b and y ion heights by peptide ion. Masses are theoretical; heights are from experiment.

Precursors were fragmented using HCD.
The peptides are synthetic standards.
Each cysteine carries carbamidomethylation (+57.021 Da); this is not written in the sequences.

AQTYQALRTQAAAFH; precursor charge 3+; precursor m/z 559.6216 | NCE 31
    156.077/999 <y1>
    200.103/579 <b2>
    301.151/130 <b3>
    303.145/280 <y2>
    374.182/100 <y3>
    445.219/60 <y4>
    451.236/90 <y8^2>
    464.214/20 <b4>
    507.778/110 <y9^2>
    516.257/60 <y5>
    517.275/30 <b9^2>
    543.296/270 <y10^2>
    607.325/300 <y11^2>
    644.315/10 <y6>
    688.857/300 <y12^2>
    739.381/669 <y13^2>
    745.363/30 <y7>
    1033.542/20 <b9>
    1085.585/10 <y10>

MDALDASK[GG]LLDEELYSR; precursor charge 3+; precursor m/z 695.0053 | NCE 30
    175.119/170 <y1>
    247.075/679 <b2>
    262.151/270 <y2>
    318.112/769 <b3>
    425.214/370 <y3>
    431.196/80 <b4>
    530.261/50 <b9^2>
    538.298/360 <y4>
    546.223/90 <b5>
    667.341/380 <y5>
    690.362/120 <y10^2>
    733.878/140 <y11^2>
    769.396/150 <y12^2>
    796.384/410 <y6>
    826.910/220 <y13^2>
    883.452/180 <y14^2>
    911.411/999 <y7>
    918.971/160 <y15^2>
    946.430/60 <b8>
    976.484/210 <y16^2>
    1024.495/649 <y8>
    1059.514/90 <b9>
    1137.579/400 <y9>

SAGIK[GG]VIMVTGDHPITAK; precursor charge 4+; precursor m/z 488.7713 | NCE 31
    147.113/340 <y1>
    159.076/300 <b2>
    216.098/110 <b3>
    218.150/100 <y2>
    286.164/30 <b5^2>
    319.198/130 <y3>
    329.182/100 <b4>
    391.214/40 <y7^2>
    419.725/190 <y8^2>
    470.248/999 <y9^2>
    519.783/609 <y10^2>
    529.334/440 <y5>
    541.968/50 <y14^3>
    571.320/160 <b5>
    585.303/599 <y11^2>
    641.845/130 <y12^2>
    666.393/180 <y6>
    670.388/430 <b6>
    691.379/120 <y13^2>
    781.420/80 <y7>
    783.472/180 <b7>
    812.448/50 <y14^2>
    838.442/290 <y8>
    914.513/80 <b8>
    939.489/579 <y9>
    1038.558/130 <y10>
    1169.598/50 <y11>

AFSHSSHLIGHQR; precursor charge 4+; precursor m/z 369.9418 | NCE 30
    175.119/180 <y1>
    219.113/50 <b2>
    220.622/110 <y3^2>
    249.133/80 <y4^2>
    287.500/30 <y7^3>
    303.178/150 <y2>
    305.675/110 <y5^2>
    345.521/20 <y9^3>
    362.217/50 <y6^2>
    391.207/110 <y10^3>
    420.218/160 <y11^3>
    430.746/130 <y7^2>
    440.236/150 <y3>
    469.241/20 <y12^3>
    474.262/30 <y8^2>
    497.258/999 <y4>
    517.778/130 <y9^2>
    586.308/60 <y10^2>
    610.342/619 <y5>
    629.824/40 <y11^2>
    723.426/190 <y6>
    947.517/30 <y8>
    1034.549/30 <y9>

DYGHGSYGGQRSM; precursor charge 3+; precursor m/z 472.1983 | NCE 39
    150.058/100 <y1>
    237.090/80 <y2>
    261.129/20 <y4^2>
    279.098/40 <b2>
    289.639/40 <y5^2>
    309.119/10 <b6^2>
    393.191/300 <y3>
    473.178/80 <b4>
    521.250/370 <y4>
    530.199/140 <b5>
    540.238/50 <y10^2>
    568.749/20 <y11^2>
    578.271/549 <y5>
    617.231/190 <b6>
    635.293/999 <y6>
    780.295/10 <b7>
    798.356/110 <y7>
    885.388/60 <y8>
    942.410/290 <y9>

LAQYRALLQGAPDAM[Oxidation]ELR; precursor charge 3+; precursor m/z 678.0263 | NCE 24
    175.119/30 <y1>
    185.128/60 <b2>
    288.203/20 <y2>
    313.187/30 <b3>
    408.740/40 <b7^2>
    417.246/20 <y3>
    424.203/699 <y7^2>
    459.721/40 <y8^2>
    465.282/50 <b8^2>
    488.232/10 <y9^2>
    529.311/150 <b9^2>
    557.822/410 <b10^2>
    564.281/20 <y4>
    593.341/160 <b11^2>
    608.803/20 <y11^2>
    632.352/20 <b5>
    635.318/70 <y5>
    665.345/10 <y12^2>
    703.389/40 <b6>
    750.345/50 <y6>
    816.473/110 <b7>
    847.398/999 <y7>
    860.446/80 <y15^2>
    918.435/40 <y8>
    924.475/110 <y16^2>
    929.557/160 <b8>
    959.994/50 <y17^2>
    975.456/220 <y9>
    1057.615/40 <b9>
    1114.637/30 <b10>
    1185.674/220 <b11>
    1216.599/10 <y11>

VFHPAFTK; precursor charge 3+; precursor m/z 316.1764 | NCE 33
    147.113/549 <y1>
    248.160/639 <y2>
    282.163/50 <y5^2>
    350.692/130 <y6^2>
    384.203/110 <b3>
    395.229/549 <y3>
    466.266/330 <y4>
    552.293/20 <b5>
    563.319/999 <y5>

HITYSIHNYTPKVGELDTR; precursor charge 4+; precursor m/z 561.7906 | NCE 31
    175.119/151 <y1>
    251.150/415 <b2>
    276.167/999 <y2>
    352.198/38 <b3>
    391.194/75 <y3>
    395.209/94 <y7^2>
    426.722/226 <b7^2>
    459.256/38 <y8^2>
    483.743/189 <b8^2>
    504.278/132 <y4>
    507.783/151 <y9^2>
    510.595/132 <y13^3>
    515.261/57 <b4>
    518.940/113 <b13^3>
    558.306/94 <y10^2>
    565.275/170 <b9^2>
    602.293/132 <b5>
    615.799/189 <b10^2>
    618.656/38 <b16^3>
    631.655/38 <y16^3>
    633.320/132 <y5>
    639.838/94 <y11^2>
    656.999/264 <b17^3>
    665.337/226 <y17^3>
    690.342/679 <y6>
    696.859/245 <y12^2>
    703.032/57 <y18^3>
    715.377/132 <b6>
    728.373/113 <b12^2>
    765.389/170 <y13^2>
    789.410/245 <y7>
    821.931/38 <y14^2>
    852.436/38 <b7>
    865.447/113 <y15^2>
    917.505/38 <y8>
    946.979/38 <y16^2>
    1014.558/94 <y9>
    1230.590/38 <b10>

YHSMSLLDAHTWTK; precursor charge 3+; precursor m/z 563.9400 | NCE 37
    147.113/230 <y1>
    248.160/250 <y2>
    301.130/999 <b2>
    336.677/130 <y5^2>
    372.195/90 <y6^2>
    388.162/120 <b3>
    429.709/20 <y7^2>
    434.240/180 <y3>
    535.287/310 <y4>
    606.234/90 <b5>
    672.346/150 <y5>
    719.318/80 <b6>
    743.383/110 <y6>
    858.410/250 <y7>
    947.429/20 <b8>
    971.495/190 <y8>
    1084.579/20 <y9>
    1171.611/80 <y10>